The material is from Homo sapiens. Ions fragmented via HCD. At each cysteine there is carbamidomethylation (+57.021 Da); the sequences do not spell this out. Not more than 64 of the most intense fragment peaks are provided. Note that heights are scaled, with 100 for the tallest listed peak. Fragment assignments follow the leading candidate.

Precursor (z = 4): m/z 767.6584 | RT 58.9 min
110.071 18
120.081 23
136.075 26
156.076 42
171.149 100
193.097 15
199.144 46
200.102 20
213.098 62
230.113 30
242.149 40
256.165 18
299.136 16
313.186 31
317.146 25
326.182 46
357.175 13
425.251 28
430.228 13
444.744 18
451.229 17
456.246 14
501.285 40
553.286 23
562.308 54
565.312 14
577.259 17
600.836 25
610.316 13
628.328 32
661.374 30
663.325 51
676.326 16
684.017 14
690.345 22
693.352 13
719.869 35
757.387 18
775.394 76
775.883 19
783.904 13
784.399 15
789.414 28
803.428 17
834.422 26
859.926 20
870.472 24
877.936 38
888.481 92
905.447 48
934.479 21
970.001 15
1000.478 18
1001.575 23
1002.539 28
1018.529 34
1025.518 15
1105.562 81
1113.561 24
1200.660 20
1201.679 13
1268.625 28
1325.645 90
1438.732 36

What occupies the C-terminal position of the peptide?
H = histidine.

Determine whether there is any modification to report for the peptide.
No modifications to list.

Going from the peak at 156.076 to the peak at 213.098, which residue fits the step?
They sit 57.022 apart, and that matches glycine (G) (residue mass 57.021).

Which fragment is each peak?
156.08 (y1), 213.10 (y2), 326.18 (y3), 425.25 (y4), 562.31 (y5), 661.37 (y6), 905.45 (y8), 1018.53 (y9), 1105.56 (y10), 553.29 (y10^2), 1268.63 (y11), 1325.65 (y12), 663.33 (y12^2), 1438.73 (y13), 719.87 (y13^2), 783.90 (y14^2), 834.42 (y15^2), 877.94 (y16^2), 934.48 (y17^2), 970.00 (y18^2), 199.14 (b2), 256.17 (b3), 456.25 (b5), 628.33 (b7), 775.39 (b8), 888.48 (b9), 1200.66 (b12), 1025.52 (y19-NH3^2), 610.32 (b7-H2O), 757.39 (b8-H2O), 870.47 (b9-H2O), 171.15 (a2), 200.10 (int. QA), 230.11 (int. TQ), 242.15 (int. IQ), 299.14 (int. STQ-H2O), 313.19 (int. IQA), 317.15 (int. STQ), 357.18 (int. VGAE), 430.23 (int. LSTQ), 451.23 (int. DVHV), 110.07 (immonium H), 120.08 (immonium F), 136.08 (immonium Y), 784.40 (y14^2 isotope)

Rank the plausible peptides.
VVGAETAFLIQALSTQLGYSLEDVHVIGH, probability 99%